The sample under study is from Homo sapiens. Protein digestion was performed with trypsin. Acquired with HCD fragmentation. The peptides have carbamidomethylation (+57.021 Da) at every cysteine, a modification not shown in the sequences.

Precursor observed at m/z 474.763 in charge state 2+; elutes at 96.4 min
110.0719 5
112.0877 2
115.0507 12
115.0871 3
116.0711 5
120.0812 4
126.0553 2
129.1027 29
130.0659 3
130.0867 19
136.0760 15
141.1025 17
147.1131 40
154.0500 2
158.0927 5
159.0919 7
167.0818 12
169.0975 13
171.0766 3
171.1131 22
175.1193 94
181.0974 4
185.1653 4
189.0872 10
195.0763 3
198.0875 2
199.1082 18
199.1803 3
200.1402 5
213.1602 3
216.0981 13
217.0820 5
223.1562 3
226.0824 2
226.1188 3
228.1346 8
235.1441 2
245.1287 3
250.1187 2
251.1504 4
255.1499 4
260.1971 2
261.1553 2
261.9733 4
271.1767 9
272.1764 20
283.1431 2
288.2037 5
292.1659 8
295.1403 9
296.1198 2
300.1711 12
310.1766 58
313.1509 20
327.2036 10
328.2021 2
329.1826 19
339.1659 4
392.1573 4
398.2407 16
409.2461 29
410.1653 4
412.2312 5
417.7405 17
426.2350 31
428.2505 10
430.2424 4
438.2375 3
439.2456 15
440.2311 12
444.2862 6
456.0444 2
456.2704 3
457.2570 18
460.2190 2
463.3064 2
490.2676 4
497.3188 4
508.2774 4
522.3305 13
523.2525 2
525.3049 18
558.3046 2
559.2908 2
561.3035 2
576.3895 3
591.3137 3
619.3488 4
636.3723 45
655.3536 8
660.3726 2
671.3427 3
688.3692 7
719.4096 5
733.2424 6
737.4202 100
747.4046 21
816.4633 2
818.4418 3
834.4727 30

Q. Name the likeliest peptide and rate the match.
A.
#1 (carb)-APTNIVYK [secure, 99%]

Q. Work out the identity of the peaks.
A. 115.05: b1, 129.10: y1-H2O, 130.09: y1-NH3, 136.08: immonium Y, 147.11: y1, 292.17: y2-H2O, 295.14: b3-H2O, 310.18: y2, 313.15: b3, 327.20: int NIV, 329.18: int TNI, 409.25: y3, 410.17: b4-NH3, 417.74: y7^2, 426.24: int PTNI, 428.25: int TNIV, 490.27: int NIVY, 522.33: y4, 523.25: b5-NH3, 525.30: int PTNIV, 619.35: y5-NH3, 636.37: y5, 688.37: int PTNIVY, 719.41: y6-H2O, 737.42: y6, 816.46: y7-H2O, 834.47: y7